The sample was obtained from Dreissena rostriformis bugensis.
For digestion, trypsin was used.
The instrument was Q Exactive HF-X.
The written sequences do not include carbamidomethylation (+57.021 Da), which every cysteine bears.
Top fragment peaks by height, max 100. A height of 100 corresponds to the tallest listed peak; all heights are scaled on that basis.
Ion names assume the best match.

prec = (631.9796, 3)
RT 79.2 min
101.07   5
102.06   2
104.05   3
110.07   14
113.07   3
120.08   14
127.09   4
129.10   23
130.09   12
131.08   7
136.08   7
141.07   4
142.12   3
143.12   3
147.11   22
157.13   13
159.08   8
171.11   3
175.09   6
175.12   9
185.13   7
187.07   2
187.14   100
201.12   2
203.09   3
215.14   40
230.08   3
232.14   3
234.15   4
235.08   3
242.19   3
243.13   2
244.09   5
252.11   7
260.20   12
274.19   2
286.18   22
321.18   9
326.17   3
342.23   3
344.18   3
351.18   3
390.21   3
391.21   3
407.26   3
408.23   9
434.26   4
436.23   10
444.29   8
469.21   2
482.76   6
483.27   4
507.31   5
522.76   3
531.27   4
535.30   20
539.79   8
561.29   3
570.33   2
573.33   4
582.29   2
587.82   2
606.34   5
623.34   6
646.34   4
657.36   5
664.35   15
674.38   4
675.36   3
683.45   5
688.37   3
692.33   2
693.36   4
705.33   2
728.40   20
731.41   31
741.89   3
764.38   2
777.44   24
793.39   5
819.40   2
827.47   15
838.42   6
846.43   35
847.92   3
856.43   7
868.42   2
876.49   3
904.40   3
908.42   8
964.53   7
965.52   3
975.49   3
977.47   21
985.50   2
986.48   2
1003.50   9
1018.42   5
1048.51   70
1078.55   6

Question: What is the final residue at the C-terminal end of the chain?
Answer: K, that is, lysine.

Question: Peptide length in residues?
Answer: Number of residues: 17.

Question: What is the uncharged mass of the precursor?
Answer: 1892.917 Da, found by subtracting 1.00728 from the m/z and multiplying the difference by 3.

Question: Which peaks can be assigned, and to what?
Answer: 101.07 is Q immonium | 102.06 is E immonium | 104.05 is M immonium | 129.10 is y(1)-H2O | 130.09 is y(1)-NH3 | 131.08 is a(2) | 141.07 is b(2)-H2O | 147.11 is y(1) | 159.08 is b(2) | 234.15 is y(2) | 321.18 is y(3) | 434.26 is y(4) | 535.30 is y(5) | 646.34 is y(6)-H2O | 664.35 is y(6) | 688.37 is y(12) 2+ | 777.44 is y(7) | 868.42 is y(15) 2+ | 876.49 is y(8) | 904.40 is b(8) | 1018.42 is b(9)

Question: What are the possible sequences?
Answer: GTNDMKEQNVLETLSSK [99%]

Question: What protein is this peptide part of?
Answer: T-complex protein 1 subunit epsilon (DPMN_078867, A0A9D3YRZ6, Dreissena polymorpha), residues 497 to 513.

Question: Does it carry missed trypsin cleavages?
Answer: Number missed: 1, directly after K6.

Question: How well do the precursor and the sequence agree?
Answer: The mass error is +1.1 ppm, as the calculated m/z is 631.9789.